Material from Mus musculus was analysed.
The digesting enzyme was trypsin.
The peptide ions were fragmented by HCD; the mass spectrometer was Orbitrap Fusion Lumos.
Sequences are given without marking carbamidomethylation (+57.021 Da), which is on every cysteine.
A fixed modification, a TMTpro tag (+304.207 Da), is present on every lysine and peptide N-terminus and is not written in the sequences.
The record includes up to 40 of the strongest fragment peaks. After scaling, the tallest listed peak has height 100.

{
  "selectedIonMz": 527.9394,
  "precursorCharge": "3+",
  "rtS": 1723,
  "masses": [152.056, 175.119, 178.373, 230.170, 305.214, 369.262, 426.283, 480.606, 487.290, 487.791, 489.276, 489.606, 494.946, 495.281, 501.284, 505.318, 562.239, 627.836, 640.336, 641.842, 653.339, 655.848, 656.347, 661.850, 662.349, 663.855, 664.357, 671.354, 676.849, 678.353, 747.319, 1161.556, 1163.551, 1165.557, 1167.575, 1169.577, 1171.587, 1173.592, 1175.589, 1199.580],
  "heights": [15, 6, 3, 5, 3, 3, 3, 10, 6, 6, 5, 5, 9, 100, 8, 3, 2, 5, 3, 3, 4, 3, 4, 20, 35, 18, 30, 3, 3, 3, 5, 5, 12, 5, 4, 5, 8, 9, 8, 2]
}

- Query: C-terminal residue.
  Arginine, symbol R.

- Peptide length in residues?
  Number of residues: 8.

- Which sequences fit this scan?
  KNASCGT[Phospho]R (confidence 90%); alternatively KNAS[Phospho]CGTR (confidence 10%)
Too few site-determining ions to place the modification firmly.

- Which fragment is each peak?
  y1 175.12; whole tag 305.21; b1^2 369.26; b2^2 426.28; prec-98^3 495.28; b4^2 505.32; y5-98 562.24; y7-98 747.32

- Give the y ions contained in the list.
  y1.

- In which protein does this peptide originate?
  Protein transport protein Sec61 subunit beta (Sec61b, Q9CQS8), residues 35 to 42.

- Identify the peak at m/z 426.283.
  That's b2^2 at m/z 426.283, in other words the first 2 residues (KN), charge 2+.